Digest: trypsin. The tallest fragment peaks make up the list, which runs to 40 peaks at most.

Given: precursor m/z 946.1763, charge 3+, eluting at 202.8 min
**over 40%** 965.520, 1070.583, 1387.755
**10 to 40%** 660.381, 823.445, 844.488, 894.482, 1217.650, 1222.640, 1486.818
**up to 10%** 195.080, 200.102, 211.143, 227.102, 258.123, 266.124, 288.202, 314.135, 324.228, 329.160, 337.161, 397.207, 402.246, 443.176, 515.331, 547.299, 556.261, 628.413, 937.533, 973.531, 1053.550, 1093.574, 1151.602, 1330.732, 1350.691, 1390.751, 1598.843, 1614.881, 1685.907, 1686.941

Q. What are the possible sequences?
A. GHAAPILYAAWAQVGLFPESELLNLR (prob. 0.99)

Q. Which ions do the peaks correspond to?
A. 288.202 [y2] | 402.246 [y3] | 515.331 [y4] | 628.413 [y5] | 844.488 [y7] | 973.531 [y8] | 1070.583 [y9] | 1217.650 [y10] | 1330.732 [y11] | 1387.755 [y12] | 1486.818 [y13] | 1614.881 [y14] | 1685.907 [y15] | 266.124 [b3] | 337.161 [b4] | 547.299 [b6] | 660.381 [b7] | 823.445 [b8] | 894.482 [b9] | 965.520 [b10] | 1151.602 [b11] | 1222.640 [b12] | 1350.691 [b13] | 1053.550 [y9-NH3] | 200.102 [int. AQ] | 211.143 [int. PI] | 227.102 [int. PE] | 258.123 [int. AW] | 314.135 [int. PES] | 324.228 [int. PIL] | 329.160 [int. AAW] | 443.176 [int. PESE] | 556.261 [int. PESEL]

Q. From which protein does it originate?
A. transketolase (A0A5K4F1T0), residues 68 to 93 (other genes whose proteins hold it: 1).